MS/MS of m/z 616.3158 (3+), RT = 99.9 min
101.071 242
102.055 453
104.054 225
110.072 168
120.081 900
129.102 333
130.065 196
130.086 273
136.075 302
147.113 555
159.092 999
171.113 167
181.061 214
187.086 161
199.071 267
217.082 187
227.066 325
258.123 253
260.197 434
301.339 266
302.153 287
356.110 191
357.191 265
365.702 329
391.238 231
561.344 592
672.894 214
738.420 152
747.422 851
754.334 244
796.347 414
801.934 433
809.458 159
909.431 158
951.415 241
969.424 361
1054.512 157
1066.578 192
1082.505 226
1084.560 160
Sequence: EDEELRQSLWGLMIK, confident, 99%
Modifications: none
Calculated mass: 1845.9295 Da
Error: -2.1 ppm
Explained intensity: 66%
Backbone bonds with an ion: 7 of 14
Fragment matches: 101.07 immonium Q, 102.06 a1+, 104.05 immonium M, 129.10 y1-H2O+, 130.09 y1-NH3+, 147.11 y1+, 159.09 immonium W, 171.11 internal-GL, 217.08 a2+, 227.07 b2-H2O+, 260.20 y2+, 302.15 internal-GLM, 356.11 b3-H2O+, 357.19 internal-LWG, 365.70 y6-NH3++, 391.24 y3+, 561.34 y5+, 672.89 y11++, 747.42 y6+, 754.33 b6-H2O+, 801.93 y13++, 969.42 b8-H2O+, 1082.51 b9-H2O+

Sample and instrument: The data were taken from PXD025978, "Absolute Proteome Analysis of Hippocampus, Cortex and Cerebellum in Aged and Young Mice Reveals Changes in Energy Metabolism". The sample is from Mus musculus. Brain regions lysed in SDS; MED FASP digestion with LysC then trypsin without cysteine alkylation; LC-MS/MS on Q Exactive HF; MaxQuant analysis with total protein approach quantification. Experimental condition: strain: C57BL/10J; extract: SDS lysate, MED FASP LysC and trypsin digest. Cleavage enzyme: trypsin. Fragmentation by HCD; spectra measured on Q Exactive HF.